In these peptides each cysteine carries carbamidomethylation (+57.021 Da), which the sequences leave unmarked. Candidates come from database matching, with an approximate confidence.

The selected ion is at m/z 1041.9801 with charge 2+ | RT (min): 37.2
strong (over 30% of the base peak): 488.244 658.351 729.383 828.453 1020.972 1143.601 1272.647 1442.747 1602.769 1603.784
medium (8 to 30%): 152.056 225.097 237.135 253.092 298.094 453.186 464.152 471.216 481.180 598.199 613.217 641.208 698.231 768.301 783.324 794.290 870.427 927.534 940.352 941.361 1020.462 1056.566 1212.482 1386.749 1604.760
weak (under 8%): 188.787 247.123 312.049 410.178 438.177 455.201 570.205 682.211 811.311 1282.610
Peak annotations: 488.24 is y4 | 658.35 is y6 | 729.38 is y7 | 828.45 is y8 | 927.53 is y9 | 1056.57 is y10 | 1143.60 is y11 | 1272.65 is y12 | 1442.75 is y14 | 1602.77 is y15 | 870.43 is y16++ | 481.18 is b4 | 641.21 is b5 | 698.23 is b6 | 811.31 is b7 | 940.35 is b8 | 471.22 is y4-NH3 | 464.15 is b4-NH3 | 794.29 is b7-NH3 | 570.21 is b10-NH3++ | 453.19 is a4 | 613.22 is a5 | 783.32 is a7 | 225.10 is internal DH-CO | 253.09 is internal DH | 298.09 is internal HC | 941.36 is b8 iso1 | 1603.78 is y15 iso1
Top hit: [Carbamyl]-GQDHCGIESEVVAGIPRTD, probability 0.99
Theoretical neutral mass: 2081.9436 Da
Precursor error: +1.0 ppm
Protein match: Cathepsin B (CTSB, P07858)
Residues: 315-333
Protein's organism: Homo sapiens
Neutral mass: 2081.946 Da
Residues the ladder does not order: G1-D3, G14-I15, P16-D19

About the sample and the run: This sample is of Homo sapiens origin. Conditions of this sample: material: lung tissue; clinical group: lung squamous cell carcinoma tumor; method: label-free LC-MS/MS, Q Exactive, basic reversed-phase fractionation; fraction: bRPLC fraction 05. Method used for fragmentation: HCD.